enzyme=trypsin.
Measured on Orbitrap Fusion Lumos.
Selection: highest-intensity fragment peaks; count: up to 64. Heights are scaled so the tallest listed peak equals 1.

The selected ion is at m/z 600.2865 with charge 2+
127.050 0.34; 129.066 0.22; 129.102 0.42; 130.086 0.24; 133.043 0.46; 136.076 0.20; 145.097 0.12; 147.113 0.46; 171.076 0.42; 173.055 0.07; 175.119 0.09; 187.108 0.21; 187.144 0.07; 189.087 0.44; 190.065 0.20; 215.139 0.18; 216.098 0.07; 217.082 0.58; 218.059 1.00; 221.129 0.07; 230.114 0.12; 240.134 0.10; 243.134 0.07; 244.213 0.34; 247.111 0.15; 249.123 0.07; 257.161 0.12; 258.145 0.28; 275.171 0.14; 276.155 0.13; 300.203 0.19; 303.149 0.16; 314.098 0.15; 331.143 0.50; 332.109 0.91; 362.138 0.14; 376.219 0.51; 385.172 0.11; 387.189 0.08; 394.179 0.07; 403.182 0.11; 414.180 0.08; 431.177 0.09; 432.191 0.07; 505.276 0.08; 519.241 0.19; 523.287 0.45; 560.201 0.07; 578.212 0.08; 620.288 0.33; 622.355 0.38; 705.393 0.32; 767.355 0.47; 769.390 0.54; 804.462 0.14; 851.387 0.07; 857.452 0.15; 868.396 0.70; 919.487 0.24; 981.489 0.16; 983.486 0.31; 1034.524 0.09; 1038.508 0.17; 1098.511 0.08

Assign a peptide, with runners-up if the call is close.
TDDVM[Oxidation]VFTQK
Match confidence: 0.99

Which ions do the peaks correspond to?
[(147.113, "y1 +K"), (275.171, "y2 +Q"), (376.219, "y3 +T"), (523.287, "y4 +F"), (622.355, "y5 +V"), (769.390, "y6 +M[Oxidation]"), (983.486, "y8 +DV"), (1098.511, "y9 +D"), (217.082, "b2 +TD"), (332.109, "b3 +D"), (431.177, "b4 +V"), (578.212, "b5 +M[Oxidation]"), (129.102, "y1-18"), (130.086, "y1-17"), (257.161, "y2-18"), (258.145, "y2-17"), (505.276, "y4-18"), (705.393, "y6-64"), (804.462, "y7-64"), (919.487, "y8-64"), (314.098, "b3-18"), (560.201, "b5-18"), (189.087, "a2"), (403.182, "a4"), (362.138, "internal-DVM[Oxidation]"), (394.179, "internal-M[Oxidation]VF")]

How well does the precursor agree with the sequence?
Error in ppm: +3.7 (calculated m/z 600.2843).